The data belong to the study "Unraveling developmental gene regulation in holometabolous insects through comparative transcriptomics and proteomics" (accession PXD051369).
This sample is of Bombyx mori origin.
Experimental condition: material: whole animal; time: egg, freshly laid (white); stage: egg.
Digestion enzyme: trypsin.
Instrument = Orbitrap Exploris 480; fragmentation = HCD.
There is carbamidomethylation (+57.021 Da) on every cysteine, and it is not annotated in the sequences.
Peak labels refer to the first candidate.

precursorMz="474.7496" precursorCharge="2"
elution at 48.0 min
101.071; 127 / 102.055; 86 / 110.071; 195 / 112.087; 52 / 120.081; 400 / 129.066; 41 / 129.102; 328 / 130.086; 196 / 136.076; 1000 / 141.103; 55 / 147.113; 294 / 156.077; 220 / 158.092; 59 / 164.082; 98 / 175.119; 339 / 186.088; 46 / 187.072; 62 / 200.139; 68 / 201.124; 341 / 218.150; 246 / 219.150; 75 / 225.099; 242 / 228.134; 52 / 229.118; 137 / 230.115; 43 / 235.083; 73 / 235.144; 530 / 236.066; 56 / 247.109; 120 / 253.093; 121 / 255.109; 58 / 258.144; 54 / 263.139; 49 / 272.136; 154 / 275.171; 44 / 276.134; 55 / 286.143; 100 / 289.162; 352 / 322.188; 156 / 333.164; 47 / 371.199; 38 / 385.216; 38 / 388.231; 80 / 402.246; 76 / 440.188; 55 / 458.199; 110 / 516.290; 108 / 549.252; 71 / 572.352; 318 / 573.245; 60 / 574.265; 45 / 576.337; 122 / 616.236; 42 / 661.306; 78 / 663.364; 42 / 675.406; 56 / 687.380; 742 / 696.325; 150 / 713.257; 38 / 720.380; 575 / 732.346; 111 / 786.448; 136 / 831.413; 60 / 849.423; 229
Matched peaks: 175.12 [y1]; 289.16 [y2]; 388.23 [y3]; 516.29 [y4]; 663.36 [y5]; 720.38 [y6]; 849.42 [y7]; 229.12 [b2]; 286.14 [b3]; 158.09 [y1-NH3]; 272.14 [y2-NH3]; 831.41 [y7-H2O]; 201.12 [a2]; 258.14 [a3]; 101.07 [imm Q]; 102.06 [imm E]; 112.09 [imm R-NH3]; 120.08 [imm F]
Suggested sequence: VEGFQVNR
ID confidence: 0.99
Chemical formula: C41H65N13O13
Calculated mass: 947.4825 Da
Mass error: +2.3 ppm
Explained intensity: 32%
Bond coverage: 7 of 7
Protein match: Prostaglandin reductase 1 (101737085, A0A8R1WKI9)
Position in protein: 275-282
Protein's organism: Bombyx mori
Precursor neutral mass: 947.485 Da